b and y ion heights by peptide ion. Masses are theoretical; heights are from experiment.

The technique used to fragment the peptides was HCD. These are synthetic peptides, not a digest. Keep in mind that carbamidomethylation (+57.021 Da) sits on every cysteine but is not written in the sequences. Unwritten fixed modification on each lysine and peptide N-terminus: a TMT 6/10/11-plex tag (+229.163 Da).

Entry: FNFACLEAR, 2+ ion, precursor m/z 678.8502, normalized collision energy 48
175.119 909 y1
246.156 999 y2
360.179 30 y6^2
375.199 80 y3
377.239 400 b1
488.283 70 y4
491.282 849 b2
638.350 669 b3
648.313 70 y5
709.387 470 b4
719.350 70 y6
866.419 50 y7
869.418 250 b5
980.462 40 y8
982.502 20 b6

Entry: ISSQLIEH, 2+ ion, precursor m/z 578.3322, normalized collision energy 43
156.077 999 y1
285.119 50 y2
343.254 160 b1
430.286 140 b2
517.318 190 b3
645.377 529 b4
758.461 160 b5
871.545 20 b6

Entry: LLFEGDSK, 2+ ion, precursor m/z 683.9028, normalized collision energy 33
343.254 739 b1
376.276 120 y1
456.338 559 b2
463.308 999 y2
578.335 80 y3
603.407 280 b3
635.356 390 y4
732.449 320 b4
764.399 320 y5
789.471 50 b5
904.498 679 b6
911.467 599 y6
991.530 50 b7
1024.551 569 y7

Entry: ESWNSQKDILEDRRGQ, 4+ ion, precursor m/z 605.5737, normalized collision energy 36
147.076 30 y1
204.098 20 y2
258.654 999 y4^2
316.167 599 y5^2
359.213 150 b1
360.199 40 y3
380.688 20 y6^2
437.230 30 y7^2
446.245 200 b2
486.946 10 y10^3
493.773 919 y8^2
516.300 90 y4
529.632 20 y11^3
551.286 30 y9^2
558.643 40 y12^3
596.657 10 y13^3
631.327 20 y5
632.324 180 b3
658.683 20 y14^3
659.861 60 b7^2
687.365 30 b13^3
687.694 100 y15^3
717.375 889 b8^2
729.915 10 y10^2
739.399 30 b14^3
746.367 130 b4
758.406 20 b15^3
773.917 100 b9^2
830.459 50 b10^2
833.399 40 b5
837.460 20 y12^2
873.454 20 y7
894.482 20 y13^2
894.980 100 b11^2
952.494 160 b12^2
961.458 20 b6

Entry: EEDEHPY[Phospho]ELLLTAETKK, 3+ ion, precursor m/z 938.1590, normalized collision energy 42
359.213 220 b1
376.276 619 y1
435.196 280 b5^2
483.722 110 b6^2
488.255 170 b2
517.834 70 y5^2
568.358 70 y6^2
603.282 999 b3
605.237 310 b7^2
624.900 100 y7^2
669.758 529 b8^2
726.300 190 b9^2
732.325 789 b4
733.534 110 y2
782.842 60 b10^2
834.581 160 y3
869.384 759 b5
963.624 80 y4
1034.661 210 y5
1135.709 300 y6
1248.793 120 y7
1361.877 100 y8

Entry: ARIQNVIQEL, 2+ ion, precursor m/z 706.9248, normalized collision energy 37
132.102 180 y1
261.145 30 y2
301.207 20 b1
389.203 60 y3
406.751 450 b5^2
456.285 959 b6^2
457.308 50 b2
512.827 759 b7^2
570.393 20 b3
576.856 999 b8^2
641.377 519 b9^2
812.494 150 b5
911.562 270 b6
1024.646 260 b7
1152.705 80 b8
1281.748 20 b9

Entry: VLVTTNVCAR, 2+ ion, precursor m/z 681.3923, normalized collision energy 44
175.119 689 y1
246.156 160 y2
329.239 999 b1
406.187 150 y3
442.323 779 b2
505.255 130 y4
541.391 509 b3
619.298 60 y5
642.439 260 b4
720.346 130 y6
743.486 180 b5
821.393 180 y7
857.529 290 b6
920.462 180 y8
956.598 70 b7
1033.546 340 y9
1187.666 60 b9